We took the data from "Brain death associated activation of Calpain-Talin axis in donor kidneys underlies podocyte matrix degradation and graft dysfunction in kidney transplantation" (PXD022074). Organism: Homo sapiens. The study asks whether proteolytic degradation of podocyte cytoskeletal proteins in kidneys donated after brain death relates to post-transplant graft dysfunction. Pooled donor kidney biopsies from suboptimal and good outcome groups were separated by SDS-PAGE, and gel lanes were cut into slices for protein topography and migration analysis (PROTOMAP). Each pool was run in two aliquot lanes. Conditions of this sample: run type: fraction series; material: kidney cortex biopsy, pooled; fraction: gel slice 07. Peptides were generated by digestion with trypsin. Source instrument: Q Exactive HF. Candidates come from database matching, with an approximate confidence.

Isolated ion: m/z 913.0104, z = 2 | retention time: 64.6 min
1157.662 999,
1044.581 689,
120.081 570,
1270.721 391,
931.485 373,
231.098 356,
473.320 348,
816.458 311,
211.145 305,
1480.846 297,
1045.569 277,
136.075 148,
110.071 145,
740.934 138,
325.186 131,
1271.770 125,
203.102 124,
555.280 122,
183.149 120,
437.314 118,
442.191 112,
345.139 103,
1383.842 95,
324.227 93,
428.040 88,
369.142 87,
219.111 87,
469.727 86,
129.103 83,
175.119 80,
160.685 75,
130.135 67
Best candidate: TENPLILIDEVDKIGR
Confidence: high, 99%
Modifications: none | Precursor mass error: +3.8 ppm | Explained intensity: 74% | Backbone bonds with an ion: 10 of 15 | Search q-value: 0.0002 | Protein match: Lon protease homolog, mitochondrial (LONP1, P36776) | Protein positions: 582-597 | Organism: Homo sapiens | Order not fixed by the main ion series: T1-E2, E10-D12, K13-G15
Assigned peaks: 175.119: y1; 183.149: internal-PL-CO; 203.102: a2; 211.145: internal-PL; 231.098: b2; 324.227: internal-PLI; 325.186: internal-NPL; 345.139: b3; 437.314: internal-PLIL; 442.191: b4; 473.320: y4; 555.280: b5; 740.934: y13^2; 816.458: y7; 931.485: y8; 1044.581: y9; 1157.662: y10; 1270.721: y11; 1383.842: y12; 1480.846: y13